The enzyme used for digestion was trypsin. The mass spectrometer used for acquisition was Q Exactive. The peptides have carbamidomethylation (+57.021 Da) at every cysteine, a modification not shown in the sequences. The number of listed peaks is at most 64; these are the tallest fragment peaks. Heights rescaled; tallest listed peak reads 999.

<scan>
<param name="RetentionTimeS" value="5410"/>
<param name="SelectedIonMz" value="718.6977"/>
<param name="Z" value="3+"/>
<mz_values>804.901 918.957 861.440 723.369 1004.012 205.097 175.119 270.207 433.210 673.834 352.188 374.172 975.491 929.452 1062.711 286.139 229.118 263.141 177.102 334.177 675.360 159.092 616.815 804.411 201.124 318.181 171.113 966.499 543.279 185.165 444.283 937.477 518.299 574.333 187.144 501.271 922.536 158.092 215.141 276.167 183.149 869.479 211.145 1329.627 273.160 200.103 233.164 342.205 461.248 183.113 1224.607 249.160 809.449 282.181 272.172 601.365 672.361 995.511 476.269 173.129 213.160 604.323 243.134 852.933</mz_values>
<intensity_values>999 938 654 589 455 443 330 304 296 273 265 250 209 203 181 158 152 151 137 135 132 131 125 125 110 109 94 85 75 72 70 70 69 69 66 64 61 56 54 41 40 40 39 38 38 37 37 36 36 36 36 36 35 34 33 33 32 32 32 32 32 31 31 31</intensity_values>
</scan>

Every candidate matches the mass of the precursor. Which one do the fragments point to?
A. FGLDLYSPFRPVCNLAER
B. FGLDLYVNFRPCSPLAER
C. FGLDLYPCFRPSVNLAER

B; FGLDLYVNFRPCSPLAER.

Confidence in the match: near certain
Matched peaks: 158.092 y1-NH3, 171.113 internal-GL, 175.119 y1, 177.102 a2, 183.149 internal-PL-CO, 201.124 internal-LD-CO, 205.097 b2, 211.145 internal-PL, 229.118 internal-LD, 263.141 internal-YV, 282.181 internal-PLA, 286.139 internal-GLD, 318.181 b3, 342.205 internal-LDL, 433.210 b4, 543.279 y9^2, 604.323 b10-H2O^2, 616.815 y10^2, 672.361 y6, 673.834 y11^2, 723.369 y12^2, 804.901 y13^2, 852.933 y14-NH3^2, 861.440 y14^2, 918.957 y15^2, 929.452 y8, 966.499 y16-H2O^2, 975.491 y16^2, 1004.012 y17^2, 1329.627 y11-NH3